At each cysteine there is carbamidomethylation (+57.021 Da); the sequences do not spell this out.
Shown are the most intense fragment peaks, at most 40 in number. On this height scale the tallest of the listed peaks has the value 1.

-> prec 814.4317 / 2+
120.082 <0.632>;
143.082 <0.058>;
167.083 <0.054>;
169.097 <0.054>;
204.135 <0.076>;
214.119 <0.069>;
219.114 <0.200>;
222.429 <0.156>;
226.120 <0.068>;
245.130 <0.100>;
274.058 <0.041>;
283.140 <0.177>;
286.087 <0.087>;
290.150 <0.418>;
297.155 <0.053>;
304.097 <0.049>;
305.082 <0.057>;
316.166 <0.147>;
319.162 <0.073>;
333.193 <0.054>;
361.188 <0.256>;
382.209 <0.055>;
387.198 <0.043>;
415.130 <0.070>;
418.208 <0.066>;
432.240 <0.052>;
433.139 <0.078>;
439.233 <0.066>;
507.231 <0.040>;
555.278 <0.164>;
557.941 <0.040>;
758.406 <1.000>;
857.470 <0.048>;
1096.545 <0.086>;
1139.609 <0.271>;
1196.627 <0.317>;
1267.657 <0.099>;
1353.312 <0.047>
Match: AAFAAGPGQVPQTLDGK (secure, 99%)
Calculated mass: 1626.8366 Da
Mass error: +7.5 ppm
Bonds covered: 9 of 16
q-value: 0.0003
Measured neutral mass: 1626.849 Da
Annotated peaks: y7 (758.41); F immonium (120.08); b3 (290.15); y11 (1139.61); b4 (361.19); int. AF (219.11); int. PGQ (283.14); int. PQTLD (555.28); y13 (1267.66); y2 (204.14); y3 (319.16); int. PQ (226.12); b2 (143.08); int. PGQV (382.21); a4 (333.19); int. AAGP (297.16); y4 (432.24); y8 (857.47)

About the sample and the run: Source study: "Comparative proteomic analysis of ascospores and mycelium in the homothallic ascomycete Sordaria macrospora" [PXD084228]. The biological material was derived from Sordaria macrospora. Recorded for this sample: genotype: wild type; medium: SWG medium. Proteins were subjected to digestion with trypsin. Spectra were recorded on Q Exactive HF using HCD fragmentation.